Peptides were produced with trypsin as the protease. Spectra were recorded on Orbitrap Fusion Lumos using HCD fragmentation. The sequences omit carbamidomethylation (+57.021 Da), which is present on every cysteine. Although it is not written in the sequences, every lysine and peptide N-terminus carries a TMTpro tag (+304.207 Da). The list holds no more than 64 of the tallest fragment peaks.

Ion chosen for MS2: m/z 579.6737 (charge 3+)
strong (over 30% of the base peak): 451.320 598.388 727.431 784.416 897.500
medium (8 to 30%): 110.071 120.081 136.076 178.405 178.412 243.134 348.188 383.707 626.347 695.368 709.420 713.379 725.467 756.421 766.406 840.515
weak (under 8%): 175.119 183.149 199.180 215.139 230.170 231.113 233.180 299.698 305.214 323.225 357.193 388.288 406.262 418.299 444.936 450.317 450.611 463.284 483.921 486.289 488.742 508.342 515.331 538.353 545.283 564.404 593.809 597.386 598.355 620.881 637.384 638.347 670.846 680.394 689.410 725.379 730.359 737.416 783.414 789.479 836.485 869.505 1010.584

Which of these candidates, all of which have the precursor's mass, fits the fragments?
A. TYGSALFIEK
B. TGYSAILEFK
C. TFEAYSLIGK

TGYSAILEFK, option B. b and y ions with a match: 7 for A, 12 for B and 3 for C.

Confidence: near certain, 99%
Fragment ions: 451.320 (y1); 598.388 (y2); 299.698 (y2^2); 727.431 (y3); 840.515 (y4); 406.262 (b1); 463.284 (b2); 626.347 (b3); 713.379 (b4); 784.416 (b5); 897.500 (b6); 1010.584 (b7); 709.420 (y3-H2O); 695.368 (b4-H2O); 766.406 (b5-H2O); 598.355 (a3); 756.421 (a5); 869.505 (a6); 215.139 (internal LE-CO); 243.134 (internal LE); 120.081 (F immonium); 136.076 (Y immonium); 305.214 (cleaved tag)